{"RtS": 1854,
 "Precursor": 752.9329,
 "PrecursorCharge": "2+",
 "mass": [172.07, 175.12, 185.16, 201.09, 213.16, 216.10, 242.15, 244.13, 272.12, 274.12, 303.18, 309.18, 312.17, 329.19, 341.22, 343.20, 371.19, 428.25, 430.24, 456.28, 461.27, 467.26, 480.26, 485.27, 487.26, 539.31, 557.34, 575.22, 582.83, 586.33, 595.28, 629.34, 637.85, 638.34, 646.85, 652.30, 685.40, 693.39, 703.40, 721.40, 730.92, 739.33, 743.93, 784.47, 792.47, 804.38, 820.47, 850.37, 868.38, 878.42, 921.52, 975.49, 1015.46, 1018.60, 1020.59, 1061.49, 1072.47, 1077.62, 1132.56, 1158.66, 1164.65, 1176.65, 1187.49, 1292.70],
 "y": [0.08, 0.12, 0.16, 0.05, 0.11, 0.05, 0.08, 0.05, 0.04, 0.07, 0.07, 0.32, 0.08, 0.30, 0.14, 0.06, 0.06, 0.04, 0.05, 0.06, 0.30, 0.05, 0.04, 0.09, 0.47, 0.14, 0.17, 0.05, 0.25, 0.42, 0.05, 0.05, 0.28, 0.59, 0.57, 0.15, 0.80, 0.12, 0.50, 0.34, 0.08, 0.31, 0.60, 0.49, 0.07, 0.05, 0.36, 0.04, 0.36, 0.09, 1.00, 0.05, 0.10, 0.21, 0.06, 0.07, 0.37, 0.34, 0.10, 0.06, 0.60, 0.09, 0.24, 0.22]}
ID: VLQSGVHVVVGTPGR
Confidence: near certain
Intensity explained: 74%; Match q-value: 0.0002; Measured neutral mass: 1503.851 Da; Residues whose order the peaks leave open: P13-G14
Annotated peaks: 921.52 y9, 685.40 y7, 743.93 precursor-H2O²⁺, 1164.65 y12, 638.34 y13-NH3²⁺, 646.85 y13²⁺, 703.40 y14²⁺, 784.47 y8, 487.26 y5, 586.33 y6, 820.47 b8, 721.40 b7, 1077.62 y11, 461.27 y9²⁺, 329.19 y3, 637.85 y13-H2O²⁺, 582.83 y12²⁺, 1292.70 y13, 1018.60 b10, 185.16 a2, 539.31 y11²⁺, 341.22 b3, 175.12 y1, 213.16 b2, 485.27 b5, 242.15 internal LQ, 312.17 y3-NH3, 792.47 a8, 1158.66 b12-H2O, 1020.59 y10, 430.24 y4, 216.10 internal QS, 467.26 b5-H2O, 244.13 internal SGV, 428.25 b4

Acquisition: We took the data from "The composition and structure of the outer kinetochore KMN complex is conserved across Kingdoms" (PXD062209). Organism of origin: Arabidopsis thaliana. Conditions of this sample: material: cell suspension culture; extract: GSrhino affinity purification, on-bead digest. Enzyme used for proteolysis: trypsin. These spectra were measured on Q Exactive.